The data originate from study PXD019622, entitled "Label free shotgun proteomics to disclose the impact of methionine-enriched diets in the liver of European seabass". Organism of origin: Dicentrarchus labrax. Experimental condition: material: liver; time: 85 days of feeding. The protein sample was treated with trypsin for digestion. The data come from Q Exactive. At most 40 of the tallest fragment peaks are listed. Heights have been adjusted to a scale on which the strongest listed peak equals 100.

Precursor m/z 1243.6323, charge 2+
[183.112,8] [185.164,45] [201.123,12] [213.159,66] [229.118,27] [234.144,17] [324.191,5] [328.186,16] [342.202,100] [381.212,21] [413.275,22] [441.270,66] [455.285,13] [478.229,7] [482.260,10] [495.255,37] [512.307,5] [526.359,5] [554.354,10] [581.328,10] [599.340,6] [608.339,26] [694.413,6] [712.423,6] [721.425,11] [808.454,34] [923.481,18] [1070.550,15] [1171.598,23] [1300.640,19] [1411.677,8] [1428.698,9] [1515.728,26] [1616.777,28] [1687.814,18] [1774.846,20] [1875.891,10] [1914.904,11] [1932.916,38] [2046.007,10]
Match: LVEVIGTSATSQETFDSLLNFSK (99%)
Modifications: none
Chemical formula: C110H176N26O39
Error: -3.5 ppm
Source protein: Hydroxyacyl-coenzyme A dehydrogenase, mitochondrial (hadh, A0A8C4ENF5)
Protein positions: 175-197
Assigned peaks:
234.144	y2
381.212	y3
495.255	y4
608.339	y5
721.425	y6
808.454	y7
923.481	y8
1070.550	y9
1171.598	y10
1300.640	y11
1428.698	y12
1515.728	y13
1616.777	y14
1687.814	y15
1774.846	y16
1875.891	y17
1932.916	y18
2046.007	y19
213.159	b2
342.202	b3
441.270	b4
554.354	b5
712.423	b7
478.229	y4-17
1411.677	y12-17
1914.904	y18-18
324.191	b3-18
694.413	b7-18
185.164	a2
413.275	a4
526.359	a5
183.112	int(SL-18)
201.123	int(SL)
229.118	int(VE)
328.186	int(VEV)